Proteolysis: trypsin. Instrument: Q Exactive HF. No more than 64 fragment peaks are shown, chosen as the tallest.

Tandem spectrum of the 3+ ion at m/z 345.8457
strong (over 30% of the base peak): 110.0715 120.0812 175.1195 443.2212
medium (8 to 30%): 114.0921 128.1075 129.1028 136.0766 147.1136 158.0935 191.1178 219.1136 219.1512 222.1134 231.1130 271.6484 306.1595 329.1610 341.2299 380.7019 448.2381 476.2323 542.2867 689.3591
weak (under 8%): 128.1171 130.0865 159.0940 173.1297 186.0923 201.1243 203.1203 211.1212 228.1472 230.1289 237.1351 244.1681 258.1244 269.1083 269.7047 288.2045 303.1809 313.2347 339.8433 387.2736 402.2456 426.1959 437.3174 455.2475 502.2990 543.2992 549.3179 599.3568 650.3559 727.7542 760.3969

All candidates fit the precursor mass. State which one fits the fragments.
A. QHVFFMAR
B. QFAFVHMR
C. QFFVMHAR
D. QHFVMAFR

(B)

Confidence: confident
Fragment annotation:
175.12,y1
306.16,y2
443.22,y3
222.11,y3^2
542.29,y4
271.65,y4^2
689.36,y5
760.40,y6
380.70,y6^2
158.09,y1-NH3
426.20,y3-NH3
258.12,b2-H2O
329.16,b3-H2O
476.23,b4-H2O
339.84,precursor-H2O^3
191.12,int. FA-CO
219.11,int. FA
237.14,int. VH
269.11,int. HM
110.07,immonium H
120.08,immonium F